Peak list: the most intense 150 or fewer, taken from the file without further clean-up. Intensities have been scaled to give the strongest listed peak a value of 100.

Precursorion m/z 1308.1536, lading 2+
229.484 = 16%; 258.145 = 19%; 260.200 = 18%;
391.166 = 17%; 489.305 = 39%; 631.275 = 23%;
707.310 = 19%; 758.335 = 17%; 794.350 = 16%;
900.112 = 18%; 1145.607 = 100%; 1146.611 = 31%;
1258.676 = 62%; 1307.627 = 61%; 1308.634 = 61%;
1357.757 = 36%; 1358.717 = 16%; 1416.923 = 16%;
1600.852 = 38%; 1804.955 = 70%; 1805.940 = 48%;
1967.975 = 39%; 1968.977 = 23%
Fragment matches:
  258.145 b3
  260.200 y2
  489.305 y4
  631.275 b6-17
  794.350 b7-17
  1145.607 y10
  1146.611 y10 13C
  1258.676 y11
  1357.757 y12
  1600.852 y14
  1804.955 y16
  1967.975 y17
  1968.977 y17 13C
Putative peptide: SGIFENYGFNEVIGEDELITQLK
How sure: strong, 90%
Monoisotopic mass: 2614.2803 Da | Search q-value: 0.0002 | Observed mass: 2614.293 Da | Order not fixed by the main ion series: S1-I3, F4-N6, G8-F9, N10-E11, G14-I19, T20-Q21, L22-K23

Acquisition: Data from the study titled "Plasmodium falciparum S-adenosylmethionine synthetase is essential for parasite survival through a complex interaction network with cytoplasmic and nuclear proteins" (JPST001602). Recorded for this sample: organism: Plasmodium falciparum; strain: NF54; extract: streptavidin pull-down of biotinylated proteins; method: nanoLC-MS/MS Orbitrap Exploris 480 DDA positive mode. The peptides result from digestion with trypsin. Note that fragmentation was by HCD.